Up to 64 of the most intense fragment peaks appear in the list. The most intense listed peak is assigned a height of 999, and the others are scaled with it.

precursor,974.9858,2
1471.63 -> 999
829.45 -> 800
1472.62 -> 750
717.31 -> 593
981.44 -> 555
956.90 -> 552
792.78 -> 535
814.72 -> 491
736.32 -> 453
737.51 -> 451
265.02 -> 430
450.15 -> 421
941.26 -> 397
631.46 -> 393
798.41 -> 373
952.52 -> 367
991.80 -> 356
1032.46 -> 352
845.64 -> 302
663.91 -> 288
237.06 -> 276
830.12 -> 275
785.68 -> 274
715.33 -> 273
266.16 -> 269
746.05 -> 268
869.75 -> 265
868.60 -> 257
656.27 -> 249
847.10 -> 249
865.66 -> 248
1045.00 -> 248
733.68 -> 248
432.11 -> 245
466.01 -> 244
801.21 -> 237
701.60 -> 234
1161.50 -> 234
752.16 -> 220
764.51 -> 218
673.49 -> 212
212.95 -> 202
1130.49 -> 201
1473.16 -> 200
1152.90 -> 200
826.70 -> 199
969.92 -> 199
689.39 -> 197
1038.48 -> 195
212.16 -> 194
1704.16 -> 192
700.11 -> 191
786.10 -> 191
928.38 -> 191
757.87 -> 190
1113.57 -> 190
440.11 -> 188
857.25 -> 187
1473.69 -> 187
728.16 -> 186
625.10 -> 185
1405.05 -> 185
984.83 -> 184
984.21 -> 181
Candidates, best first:
1. TYNVPNVEETEKIEGAR | 0.99
Error: +1.7 ppm | Bond coverage: 8 of 16 | From protein: 4-hydroxy-tetrahydrodipicolinate reductase (dapB, Q10YI1) | Taxon: Trichodesmium erythraeum
Fragment annotation: 237.06 [a2], 265.02 [b2], 432.11 [y4], 450.15 [a4], 656.27 [y6-NH3], 673.49 [y6], 689.39 [b6], 736.32 [y13 2+], 786.10 [y14 2+], 1032.46 [y9], 1130.49 [b10-NH3], 1161.50 [y10], 1471.63 [y13], 1472.62 [y13 13C]

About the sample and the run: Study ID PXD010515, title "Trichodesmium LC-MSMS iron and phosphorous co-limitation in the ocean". In terms of species, the sample is from Trichodesmium erythraeum IMS101. Proteins extracted, embedded in polyacrylamide tube gel, reduced, alkylated, trypsin digested, peptides extracted; label-free LC-MS/MS on Orbitrap Fusion. Protease for the digest: trypsin. Spectra were acquired on Orbitrap Fusion. Fragment tolerance: 0.5 m/z.